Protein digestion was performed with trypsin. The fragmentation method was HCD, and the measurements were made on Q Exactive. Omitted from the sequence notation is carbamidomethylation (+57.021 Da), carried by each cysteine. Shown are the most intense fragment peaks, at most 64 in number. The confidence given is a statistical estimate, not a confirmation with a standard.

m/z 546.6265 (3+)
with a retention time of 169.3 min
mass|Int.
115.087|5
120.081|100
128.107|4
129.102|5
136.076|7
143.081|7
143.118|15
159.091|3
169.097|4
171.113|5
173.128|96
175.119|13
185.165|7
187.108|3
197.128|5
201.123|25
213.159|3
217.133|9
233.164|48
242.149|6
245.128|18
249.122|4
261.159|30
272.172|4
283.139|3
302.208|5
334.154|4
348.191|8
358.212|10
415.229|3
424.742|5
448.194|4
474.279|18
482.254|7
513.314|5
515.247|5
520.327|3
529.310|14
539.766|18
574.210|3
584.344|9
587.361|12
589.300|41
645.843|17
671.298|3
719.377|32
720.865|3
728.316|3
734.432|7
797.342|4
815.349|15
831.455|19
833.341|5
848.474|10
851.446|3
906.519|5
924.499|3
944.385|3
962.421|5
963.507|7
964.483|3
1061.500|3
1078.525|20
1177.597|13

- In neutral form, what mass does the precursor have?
  1636.858 Da = 3 × (m/z − 1.00728).

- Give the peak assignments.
  175.119 = y1, 474.279 = y4, 587.361 = y5, 734.432 = y6, 848.474 = y7, 424.742 = y7^2, 963.507 = y8, 482.254 = y8^2, 1078.525 = y9, 539.766 = y9^2, 1177.597 = y10, 589.300 = y10^2, 645.843 = y11^2, 719.377 = y12^2, 201.123 = b2, 348.191 = b3, 1061.500 = y9-17, 173.128 = a2, 143.118 = int. IG-28, 171.113 = int. IG, 185.165 = int. LV-28, 213.159 = int. LV, 233.164 = int. IF-28, 261.159 = int. IF, 120.081 = F immonium

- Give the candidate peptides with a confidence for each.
  SIFLVDDNFIGNKR
Est. probability: 99%

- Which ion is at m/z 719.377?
  The signal at m/z 719.377 corresponds to y12^2, namely the last 12 residues (FLVDDNFIGNKR), charge 2+.